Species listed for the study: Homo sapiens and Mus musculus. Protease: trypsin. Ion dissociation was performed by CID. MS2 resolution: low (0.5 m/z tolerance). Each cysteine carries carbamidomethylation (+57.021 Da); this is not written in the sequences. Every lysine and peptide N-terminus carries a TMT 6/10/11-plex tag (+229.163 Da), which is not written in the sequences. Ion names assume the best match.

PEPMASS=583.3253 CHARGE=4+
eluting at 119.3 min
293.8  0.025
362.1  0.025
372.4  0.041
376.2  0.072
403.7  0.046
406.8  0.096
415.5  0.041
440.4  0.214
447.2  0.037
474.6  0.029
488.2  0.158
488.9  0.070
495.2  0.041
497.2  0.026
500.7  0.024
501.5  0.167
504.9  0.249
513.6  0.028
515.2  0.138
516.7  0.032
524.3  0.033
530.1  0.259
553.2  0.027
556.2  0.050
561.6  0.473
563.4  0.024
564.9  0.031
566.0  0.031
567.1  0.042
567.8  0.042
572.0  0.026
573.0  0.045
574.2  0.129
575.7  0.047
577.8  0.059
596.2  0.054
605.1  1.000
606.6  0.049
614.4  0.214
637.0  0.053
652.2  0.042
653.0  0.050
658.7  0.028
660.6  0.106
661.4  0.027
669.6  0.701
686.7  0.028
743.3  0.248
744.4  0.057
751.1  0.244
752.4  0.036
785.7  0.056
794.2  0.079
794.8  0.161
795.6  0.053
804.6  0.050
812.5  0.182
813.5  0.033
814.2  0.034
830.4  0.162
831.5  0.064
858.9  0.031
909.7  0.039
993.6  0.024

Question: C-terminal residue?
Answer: Lysine (K).

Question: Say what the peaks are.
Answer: 605.1: y(8)++ or b(9)++; 669.6: y(9)++; 561.6: b(8)++ or y(7)++; 530.1: y(11)+++; 504.9: y(6)++; 743.3: b(5); 751.1: y(10)++; 614.4: b(4); 440.4: y(5)++; 830.4: b(6); 794.8: y(11)++; 515.2: b(3); 376.2: y(1); 831.5: b(6) M+1; 744.4: b(5) M+1; 858.9: y(12)++; 993.6: b(7)

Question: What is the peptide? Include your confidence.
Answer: GLDVESYESLERPLHK (99%)

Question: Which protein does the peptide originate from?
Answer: Inactive tyrosine-protein kinase PEAK1 (Peak1, Q69Z38, Mus musculus), residues 1198 to 1213.